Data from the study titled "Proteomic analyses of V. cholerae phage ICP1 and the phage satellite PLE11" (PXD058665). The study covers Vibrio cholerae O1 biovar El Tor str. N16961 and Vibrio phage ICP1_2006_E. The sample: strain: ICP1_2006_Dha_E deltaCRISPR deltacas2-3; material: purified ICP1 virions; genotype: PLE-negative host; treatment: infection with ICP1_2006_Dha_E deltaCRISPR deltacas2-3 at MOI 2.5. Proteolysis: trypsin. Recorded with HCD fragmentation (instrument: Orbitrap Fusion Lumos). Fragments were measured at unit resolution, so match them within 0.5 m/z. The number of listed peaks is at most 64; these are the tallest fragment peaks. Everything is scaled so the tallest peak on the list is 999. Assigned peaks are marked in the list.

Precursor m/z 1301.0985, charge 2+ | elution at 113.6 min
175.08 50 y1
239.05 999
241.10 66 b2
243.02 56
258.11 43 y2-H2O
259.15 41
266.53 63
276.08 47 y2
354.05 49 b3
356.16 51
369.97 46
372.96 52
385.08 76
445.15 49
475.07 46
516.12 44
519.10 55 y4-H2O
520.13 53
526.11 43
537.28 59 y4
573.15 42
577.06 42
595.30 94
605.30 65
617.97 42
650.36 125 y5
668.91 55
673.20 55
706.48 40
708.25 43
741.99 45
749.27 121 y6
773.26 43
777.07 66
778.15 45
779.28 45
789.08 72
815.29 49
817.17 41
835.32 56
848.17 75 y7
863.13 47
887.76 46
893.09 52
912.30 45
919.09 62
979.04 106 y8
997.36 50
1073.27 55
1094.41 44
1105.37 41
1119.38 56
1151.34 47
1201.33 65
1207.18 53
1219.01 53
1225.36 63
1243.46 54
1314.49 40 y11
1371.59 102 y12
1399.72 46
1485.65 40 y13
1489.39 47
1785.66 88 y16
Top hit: [Gln->pyro-Glu]-QEIIDSM[Oxidation]GENNGFTSMVVLC[Carbamidomethyl]TTR
Probability: 0.99
Molecular formula: C107H173N29O40S3 | Precursor error: +10.3 ppm | Matched intensity: 23% | Bonds covered: 13 of 22 | Measured neutral mass: 2600.182 Da | Order taken from the database: Q1-E2, I4-M7, G8-N10, F13-S15, C20-T21